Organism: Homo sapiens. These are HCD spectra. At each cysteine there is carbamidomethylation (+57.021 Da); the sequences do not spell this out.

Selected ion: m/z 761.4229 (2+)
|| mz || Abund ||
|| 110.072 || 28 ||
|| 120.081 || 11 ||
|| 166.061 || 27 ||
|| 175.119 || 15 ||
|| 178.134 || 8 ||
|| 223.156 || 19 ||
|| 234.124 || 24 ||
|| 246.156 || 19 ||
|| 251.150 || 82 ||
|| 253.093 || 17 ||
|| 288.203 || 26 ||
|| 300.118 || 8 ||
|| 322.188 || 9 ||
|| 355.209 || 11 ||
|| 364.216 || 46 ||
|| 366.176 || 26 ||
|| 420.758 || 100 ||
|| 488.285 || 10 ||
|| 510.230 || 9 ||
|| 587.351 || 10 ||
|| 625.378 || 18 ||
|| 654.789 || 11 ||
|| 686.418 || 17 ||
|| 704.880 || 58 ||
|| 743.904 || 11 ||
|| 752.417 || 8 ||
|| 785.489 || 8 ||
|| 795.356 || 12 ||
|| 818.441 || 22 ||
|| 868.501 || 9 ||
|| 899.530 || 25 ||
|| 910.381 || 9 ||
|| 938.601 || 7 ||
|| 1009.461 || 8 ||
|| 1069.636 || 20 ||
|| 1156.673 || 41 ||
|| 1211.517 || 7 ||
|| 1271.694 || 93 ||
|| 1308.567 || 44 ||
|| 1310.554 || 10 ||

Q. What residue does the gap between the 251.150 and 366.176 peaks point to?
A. Taking the difference yields 115.026, in agreement with aspartate (D), residue mass 115.027.

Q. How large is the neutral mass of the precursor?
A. 1520.831 Da, where the mass equals 2 times (m/z − 1.00728).

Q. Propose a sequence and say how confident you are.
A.
1) LHDSGLNVVVLEAR (99%)

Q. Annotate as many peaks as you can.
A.
175.12 y1
246.16 y2
488.29 y4
587.35 y5
686.42 y6
785.49 y7
899.53 y8
1069.64 y10
1156.67 y11
1271.69 y12
704.88 y13(2+)
251.15 b2
366.18 b3
510.23 b5
223.16 a2
752.42 precursor-18(2+)
253.09 int(HD)
110.07 imm H